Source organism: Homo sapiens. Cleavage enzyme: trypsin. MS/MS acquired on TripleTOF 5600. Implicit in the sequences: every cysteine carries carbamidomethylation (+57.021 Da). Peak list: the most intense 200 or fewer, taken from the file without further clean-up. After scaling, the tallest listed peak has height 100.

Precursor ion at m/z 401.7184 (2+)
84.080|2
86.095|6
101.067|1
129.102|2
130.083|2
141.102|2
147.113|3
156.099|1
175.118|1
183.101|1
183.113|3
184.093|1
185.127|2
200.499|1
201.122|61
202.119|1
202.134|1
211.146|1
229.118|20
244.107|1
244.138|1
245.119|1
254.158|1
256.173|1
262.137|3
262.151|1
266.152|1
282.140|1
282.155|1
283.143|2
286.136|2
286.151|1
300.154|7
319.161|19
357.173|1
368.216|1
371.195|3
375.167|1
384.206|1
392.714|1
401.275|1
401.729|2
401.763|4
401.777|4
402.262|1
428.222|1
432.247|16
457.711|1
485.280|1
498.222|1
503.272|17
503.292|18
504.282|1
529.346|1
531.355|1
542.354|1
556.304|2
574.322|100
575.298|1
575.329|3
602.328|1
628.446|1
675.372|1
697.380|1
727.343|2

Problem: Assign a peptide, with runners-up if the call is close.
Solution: DLAALGDK
ID confidence: secure, 99%

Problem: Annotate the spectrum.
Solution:
y1 +K 147.113
y2 +D 262.137
y3 +G 319.161
y4 +L 432.247
y5 +A 503.292
y6 +A 574.322
b2 +DL 229.118
b3 +A 300.154
b4 +A 371.195
y1-H2O 129.102
y5-H2O 485.280
y6-H2O 556.304
b3-H2O 282.140
a2 201.122
parent-H2O^2 392.714
internal LA 185.127
Imm-K-NH3 84.080
Imm-L/I 86.095
y6 iso1 575.329

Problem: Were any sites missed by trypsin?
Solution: There are none.

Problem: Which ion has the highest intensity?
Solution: The peak at m/z 574.322 comes from y6, that is, the last 6 residues (AALGDK), charge 1+.